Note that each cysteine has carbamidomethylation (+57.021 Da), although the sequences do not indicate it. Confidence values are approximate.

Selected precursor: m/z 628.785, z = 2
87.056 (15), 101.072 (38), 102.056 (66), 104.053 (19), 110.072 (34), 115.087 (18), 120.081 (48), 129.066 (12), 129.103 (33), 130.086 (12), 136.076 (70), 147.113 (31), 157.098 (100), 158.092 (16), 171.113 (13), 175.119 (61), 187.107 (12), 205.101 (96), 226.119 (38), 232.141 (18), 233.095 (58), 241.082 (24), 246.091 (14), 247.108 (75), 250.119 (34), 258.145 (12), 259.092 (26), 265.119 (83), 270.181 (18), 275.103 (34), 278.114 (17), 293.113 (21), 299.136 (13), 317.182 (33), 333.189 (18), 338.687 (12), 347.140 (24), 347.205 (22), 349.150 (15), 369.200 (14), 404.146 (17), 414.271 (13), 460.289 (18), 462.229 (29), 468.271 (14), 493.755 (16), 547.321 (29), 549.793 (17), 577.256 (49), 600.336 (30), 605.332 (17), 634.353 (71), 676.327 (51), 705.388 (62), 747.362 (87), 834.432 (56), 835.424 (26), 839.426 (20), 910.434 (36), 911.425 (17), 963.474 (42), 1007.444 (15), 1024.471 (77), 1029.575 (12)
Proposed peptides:
#1 TMNYAVDETGR (confidence 99%)
Modified residues: none | Molecular formula: C51H81N15O20S | Calculated monoisotopic mass: 1255.5503 Da | Cleavages seen: 9 of 10 | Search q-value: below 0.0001 | Precursor neutral mass: 1255.555 Da | Residues the ladder does not order: T1-M2
Fragment matches: 205.101 (a2), 747.362 (y7), 1024.471 (y9), 136.076 (immonium Y), 102.056 (immonium E), 175.119 (y1), 233.095 (b2), 676.327 (y6), 577.256 (y5), 910.434 (y8), 462.229 (y4), 347.140 (b3), 104.053 (immonium M), 333.189 (y3), 232.141 (y2), 158.092 (y1-NH3), 1007.444 (y9-NH3), 87.056 (immonium N), 349.150 (int. NYA)

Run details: Proteolysis: trypsin. Peptides were fragmented with HCD.